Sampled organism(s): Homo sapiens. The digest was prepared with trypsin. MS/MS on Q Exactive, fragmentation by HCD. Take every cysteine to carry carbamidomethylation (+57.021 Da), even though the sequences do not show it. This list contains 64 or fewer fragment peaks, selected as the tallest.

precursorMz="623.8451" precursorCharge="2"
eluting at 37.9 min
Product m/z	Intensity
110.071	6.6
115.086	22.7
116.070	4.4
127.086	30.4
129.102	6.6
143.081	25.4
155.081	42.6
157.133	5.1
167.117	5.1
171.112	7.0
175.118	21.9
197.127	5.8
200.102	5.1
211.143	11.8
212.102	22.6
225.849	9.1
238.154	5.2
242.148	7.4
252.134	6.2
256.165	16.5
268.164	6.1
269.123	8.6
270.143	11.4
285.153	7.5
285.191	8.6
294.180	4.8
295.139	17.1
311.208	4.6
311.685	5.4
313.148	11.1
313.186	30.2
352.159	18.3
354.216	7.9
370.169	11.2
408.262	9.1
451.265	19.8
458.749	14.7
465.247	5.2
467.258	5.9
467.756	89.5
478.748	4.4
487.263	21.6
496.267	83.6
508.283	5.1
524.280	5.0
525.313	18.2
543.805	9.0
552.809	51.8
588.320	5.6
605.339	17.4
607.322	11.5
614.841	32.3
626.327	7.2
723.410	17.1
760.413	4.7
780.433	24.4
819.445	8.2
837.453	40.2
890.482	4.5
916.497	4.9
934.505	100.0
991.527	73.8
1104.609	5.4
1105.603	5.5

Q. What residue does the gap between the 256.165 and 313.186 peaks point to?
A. Difference 57.021, in line with glycine (G) (residue mass 57.021).

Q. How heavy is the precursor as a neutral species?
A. The value is 1245.676 Da, the product of (m/z − 1.00728) and 2.

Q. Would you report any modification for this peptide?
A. No modifications to list.

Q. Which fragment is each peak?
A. 115.09 a2, 127.09 internal GP-CO, 143.08 b2, 155.08 internal GP, 171.11 internal LG, 175.12 y1, 197.13 internal PV, 212.10 internal GPG, 238.15 b3-H2O, 242.15 internal ALG, 252.13 internal PGP, 256.17 b3, 268.16 internal LGP, 269.12 internal GPGG, 285.19 a4, 294.18 internal PPV, 313.15 internal PGGT, 313.19 b4, 451.27 y4-NH3, 458.75 y10-H2O 2+, 467.26 b6, 467.76 y10 2+, 487.26 y11-H2O 2+, 496.27 y11 2+, 508.28 y5-NH3, 524.28 b7, 525.31 y5, 543.81 y12-H2O 2+, 552.81 y12 2+, 605.34 y6-NH3, 607.32 b8-H2O, 614.84 prec-H2O 2+, 723.41 y7, 780.43 y8, 819.45 y9-H2O, 837.45 y9, 916.50 y10-H2O, 934.51 y10, 991.53 y11, 1104.61 y12, 1105.60 y12 13C

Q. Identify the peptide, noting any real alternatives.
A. AALGPGGTPGPPVR, 99%

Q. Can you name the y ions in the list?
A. y1, y5, y7, y8, y9, y10, y11 and y12.